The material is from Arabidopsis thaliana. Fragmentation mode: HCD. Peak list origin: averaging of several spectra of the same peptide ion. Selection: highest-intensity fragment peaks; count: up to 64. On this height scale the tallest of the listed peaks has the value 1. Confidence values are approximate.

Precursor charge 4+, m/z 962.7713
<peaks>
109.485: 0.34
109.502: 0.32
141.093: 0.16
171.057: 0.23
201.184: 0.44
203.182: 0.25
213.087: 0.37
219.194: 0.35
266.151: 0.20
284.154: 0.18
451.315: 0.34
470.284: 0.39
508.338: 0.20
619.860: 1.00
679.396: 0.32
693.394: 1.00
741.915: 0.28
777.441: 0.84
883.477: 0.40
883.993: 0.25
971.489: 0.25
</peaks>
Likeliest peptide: (itraq8)-K(itraq8)SDLGEFPAPDPSVLVQNFNISDFNGK(itraq8) (0.90)
PTMs: an iTRAQ 8-plex tag on the N-terminus, an iTRAQ 8-plex tag on K1 and an iTRAQ 8-plex tag on K27
Molecular formula: C153[13C]21H271N42[15N]3O52
Intensity explained: 70%
Order not fixed by the main ion series: K1-D3, L4-E6, P10-D11, P12-I21, S22-N25
Peak annotations: int PD = 213.087, int PAP = 266.151, int PSV = 284.154, y(1) = 451.315, b(3)^2+ = 470.284, y(2) = 508.338, b(6)^2+ = 619.860, b(7)^2+ = 693.394, b(8)^2+ = 741.915, b(9)^2+ = 777.441, b(11)^2+ = 883.477, b(11)^2+ iso1 = 883.993, y(6) = 971.489